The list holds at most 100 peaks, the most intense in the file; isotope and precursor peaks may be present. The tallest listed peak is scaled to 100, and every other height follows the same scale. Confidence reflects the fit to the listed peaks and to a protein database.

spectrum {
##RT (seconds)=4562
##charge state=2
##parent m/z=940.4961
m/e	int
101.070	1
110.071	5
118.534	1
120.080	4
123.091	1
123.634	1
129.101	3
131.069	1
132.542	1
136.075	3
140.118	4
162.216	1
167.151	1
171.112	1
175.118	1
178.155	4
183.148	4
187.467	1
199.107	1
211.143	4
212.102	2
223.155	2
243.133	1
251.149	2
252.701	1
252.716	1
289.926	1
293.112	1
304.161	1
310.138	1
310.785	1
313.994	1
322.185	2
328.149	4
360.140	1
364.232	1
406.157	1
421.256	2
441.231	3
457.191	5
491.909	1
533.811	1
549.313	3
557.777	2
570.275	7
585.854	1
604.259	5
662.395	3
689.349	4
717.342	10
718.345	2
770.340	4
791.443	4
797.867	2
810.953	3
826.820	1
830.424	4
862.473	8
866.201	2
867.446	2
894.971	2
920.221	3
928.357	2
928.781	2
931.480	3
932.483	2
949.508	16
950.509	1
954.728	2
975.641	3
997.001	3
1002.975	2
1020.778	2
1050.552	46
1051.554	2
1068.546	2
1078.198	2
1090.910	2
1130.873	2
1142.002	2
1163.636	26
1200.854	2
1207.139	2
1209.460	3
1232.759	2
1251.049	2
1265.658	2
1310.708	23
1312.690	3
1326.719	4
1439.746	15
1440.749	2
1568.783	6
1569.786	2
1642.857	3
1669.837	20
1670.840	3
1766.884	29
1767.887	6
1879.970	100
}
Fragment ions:
- y1+, 175.118
- y2+, 322.185
- y3+, 421.256
- y4+, 549.313
- y5+, 662.395
- y6+, 791.443
- y7+, 862.473
- y8+, 949.508
- y9+, 1050.552
- y10+, 1163.636
- y11+, 1310.708
- y12+, 1439.746
- y13+, 1568.783
- y14+, 1669.837
- y15+, 1766.884
- b2+, 211.143
- b4+, 441.231
- b5+, 570.275
- b6+, 717.342
- b7+, 830.424
- b8+, 931.480
- a2+, 183.148
- a6+, 689.349
- p+, 1879.970
- internal PT-CO, 171.112
- internal PT, 199.107
- internal EL, 243.133
- internal PTE-H2O, 310.138
- internal PTE, 328.149
- internal TEE, 360.140
- internal EEF, 406.157
- internal PTEE, 457.191
- internal PTEEF, 604.259
- Imm-Q, 101.070
- Imm-F, 120.080
- b6+ iso1, 718.345
- b8+ iso1, 932.483
- y8+ iso1, 950.509
- y9+ iso1, 1051.554
- y12+ iso1, 1440.749
- y13+ iso1, 1569.786
- y14+ iso1, 1670.840
- y15+ iso1, 1767.887
Best hit: IPTEEFITSAELQVFR (99%)
Mods: none
Molecular formula: C86H134N20O27
Monoisotopic mass: 1878.9727 Da
Precursor mass error: +2.6 ppm
Stretches of unproven order: none

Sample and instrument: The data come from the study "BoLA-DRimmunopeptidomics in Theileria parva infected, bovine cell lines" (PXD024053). The material is from Bos taurus. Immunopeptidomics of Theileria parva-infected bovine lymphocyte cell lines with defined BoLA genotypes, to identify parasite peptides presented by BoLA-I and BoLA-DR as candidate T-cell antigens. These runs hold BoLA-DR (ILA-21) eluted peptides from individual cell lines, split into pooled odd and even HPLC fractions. Digestion: none; peptides measured without protease treatment.